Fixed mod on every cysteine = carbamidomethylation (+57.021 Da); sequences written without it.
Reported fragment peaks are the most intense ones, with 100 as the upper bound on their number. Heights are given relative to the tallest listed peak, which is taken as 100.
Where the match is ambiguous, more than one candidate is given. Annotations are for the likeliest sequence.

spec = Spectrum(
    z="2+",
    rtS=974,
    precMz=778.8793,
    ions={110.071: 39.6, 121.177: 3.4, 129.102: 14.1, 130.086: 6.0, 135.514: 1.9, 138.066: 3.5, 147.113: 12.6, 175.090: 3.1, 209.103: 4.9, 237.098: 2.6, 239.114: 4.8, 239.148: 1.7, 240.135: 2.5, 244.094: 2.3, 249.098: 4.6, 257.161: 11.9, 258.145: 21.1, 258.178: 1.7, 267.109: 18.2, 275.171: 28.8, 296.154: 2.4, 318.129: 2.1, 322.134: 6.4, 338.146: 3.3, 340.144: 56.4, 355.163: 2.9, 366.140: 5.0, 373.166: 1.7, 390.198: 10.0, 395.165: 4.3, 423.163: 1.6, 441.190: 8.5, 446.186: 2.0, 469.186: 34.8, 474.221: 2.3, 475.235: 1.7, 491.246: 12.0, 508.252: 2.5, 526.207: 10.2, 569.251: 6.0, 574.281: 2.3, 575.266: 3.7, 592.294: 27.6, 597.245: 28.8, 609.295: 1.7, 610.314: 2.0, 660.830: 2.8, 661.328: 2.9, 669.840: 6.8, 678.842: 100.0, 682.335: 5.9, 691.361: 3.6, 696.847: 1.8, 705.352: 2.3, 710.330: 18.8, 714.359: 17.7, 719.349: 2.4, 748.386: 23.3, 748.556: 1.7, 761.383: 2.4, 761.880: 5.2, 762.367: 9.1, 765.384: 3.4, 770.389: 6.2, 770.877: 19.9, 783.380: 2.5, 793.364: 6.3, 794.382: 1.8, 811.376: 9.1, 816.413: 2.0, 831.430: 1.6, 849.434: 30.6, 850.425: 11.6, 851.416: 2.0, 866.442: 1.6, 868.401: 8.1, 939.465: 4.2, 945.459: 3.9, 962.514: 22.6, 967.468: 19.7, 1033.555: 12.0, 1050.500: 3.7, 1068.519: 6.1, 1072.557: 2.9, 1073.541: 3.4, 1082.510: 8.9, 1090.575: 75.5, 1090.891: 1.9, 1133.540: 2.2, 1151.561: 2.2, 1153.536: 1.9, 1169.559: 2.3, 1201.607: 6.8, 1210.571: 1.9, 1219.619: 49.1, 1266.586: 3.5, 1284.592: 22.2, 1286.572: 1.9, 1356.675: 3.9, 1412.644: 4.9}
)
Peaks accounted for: no ion series assigned
Sequence: no reliable match

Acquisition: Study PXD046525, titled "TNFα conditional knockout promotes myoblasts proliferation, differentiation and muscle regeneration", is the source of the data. The sample under study is from Mus musculus. Conditions of this sample: material: primary myoblasts; genotype: floxed control (Tnf flox); time: 2 days differentiation; extract: nuclear protein fraction. Digestion was done with trypsin. Acquisition details: instrument Orbitrap Exploris 480, fragmentation HCD.